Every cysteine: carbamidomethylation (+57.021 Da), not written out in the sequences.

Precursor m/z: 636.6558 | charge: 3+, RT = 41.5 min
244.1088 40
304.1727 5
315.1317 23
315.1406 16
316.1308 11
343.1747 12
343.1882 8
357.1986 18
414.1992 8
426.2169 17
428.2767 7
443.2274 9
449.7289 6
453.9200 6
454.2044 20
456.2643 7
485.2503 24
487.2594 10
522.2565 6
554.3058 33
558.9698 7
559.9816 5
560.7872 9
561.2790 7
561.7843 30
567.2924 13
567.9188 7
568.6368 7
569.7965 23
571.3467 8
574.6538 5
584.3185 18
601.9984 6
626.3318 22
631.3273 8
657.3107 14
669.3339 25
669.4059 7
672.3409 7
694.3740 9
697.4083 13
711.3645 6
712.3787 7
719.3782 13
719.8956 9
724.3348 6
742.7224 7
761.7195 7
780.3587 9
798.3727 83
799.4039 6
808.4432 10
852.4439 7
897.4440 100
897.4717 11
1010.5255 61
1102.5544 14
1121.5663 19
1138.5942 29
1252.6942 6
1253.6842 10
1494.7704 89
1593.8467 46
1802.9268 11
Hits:
- DAQVGWIQIVEDLHER 99%
Modifications: none
Calculated mass: 1906.9537 Da
Explained intensity: 64%
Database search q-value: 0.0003
Protein: Rab3 GTPase-activating protein non-catalytic subunit (Rab3gap2, Q8BMG7)
Position in protein: 425-440
Taxon: Mus musculus
Measured neutral mass: 1906.946 Da
Order taken from the database: D1-Q3, L13-R16
What each peak is:
244.1088 int. GW
315.1317 b3
343.1747 int. VGW
414.1992 b4
456.2643 int. VGWI
485.2503 int. GWIQ
554.3058 y4
560.7872 y9-H2O 2+
561.2790 y9-NH3 2+
569.7965 y9 2+
626.3318 y10 2+
657.3107 b6
669.3339 y5
719.3782 y11 2+
780.3587 y6-H2O
798.3727 y6
852.4439 y14-H2O 2+
897.4440 y7
1010.5255 y8
1121.5663 y9-NH3
1138.5942 y9
1494.7704 y12
1593.8467 y13

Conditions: The sample was prepared from Mus musculus. The sample: material: bone marrow myeloma cells; treatment: immunoprecipitation with anti-YBX1 antibody; extract: YBX1 immunoprecipitate, in-gel trypsin digest. Digested with trypsin. Acquired on Q Exactive HF with CID.